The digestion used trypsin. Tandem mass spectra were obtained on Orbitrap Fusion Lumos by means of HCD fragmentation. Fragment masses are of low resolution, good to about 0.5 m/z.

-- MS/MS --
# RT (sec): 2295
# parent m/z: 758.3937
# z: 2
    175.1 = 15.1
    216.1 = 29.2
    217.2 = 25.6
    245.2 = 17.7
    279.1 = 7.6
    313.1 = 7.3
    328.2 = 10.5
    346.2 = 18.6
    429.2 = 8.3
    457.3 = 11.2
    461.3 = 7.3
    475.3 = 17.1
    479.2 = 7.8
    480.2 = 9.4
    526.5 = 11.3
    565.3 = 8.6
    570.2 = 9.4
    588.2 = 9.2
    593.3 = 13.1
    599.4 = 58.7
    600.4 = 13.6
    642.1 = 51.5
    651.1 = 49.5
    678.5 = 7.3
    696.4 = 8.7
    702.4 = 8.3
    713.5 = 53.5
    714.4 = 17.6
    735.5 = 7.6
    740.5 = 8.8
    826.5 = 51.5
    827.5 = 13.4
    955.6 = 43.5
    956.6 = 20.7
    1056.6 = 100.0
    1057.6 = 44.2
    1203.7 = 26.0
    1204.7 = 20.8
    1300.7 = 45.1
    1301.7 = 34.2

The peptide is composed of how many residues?
13 residues.

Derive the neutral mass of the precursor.
The m/z less the proton mass (1.00728), all multiplied by 2, is 1514.773 Da.

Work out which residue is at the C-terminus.
Arginine (R).

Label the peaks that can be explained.
mz,ion
175.1,y1 +R
599.4,y5
713.5,y6 +N
826.5,y7 +L
955.6,y8 +E
1056.6,y9 +T
1203.7,y10 +F
1300.7,y11 +P
651.1,y11(2+)
216.1,b2 +TN
313.1,b3 +P
696.4,y6-NH3
593.3,y10-H2O(2+)
642.1,y11-H2O(2+)
600.4,y5 M+1
714.4,y6 M+1
827.5,y7 M+1
956.6,y8 M+1
1057.6,y9 M+1
1204.7,y10 M+1
1301.7,y11 M+1

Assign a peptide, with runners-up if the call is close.
TNPFTELNPVLDR (confidence 0.99)

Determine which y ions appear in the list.
y1, y5, y6, y7, y8, y9, y10 and y11.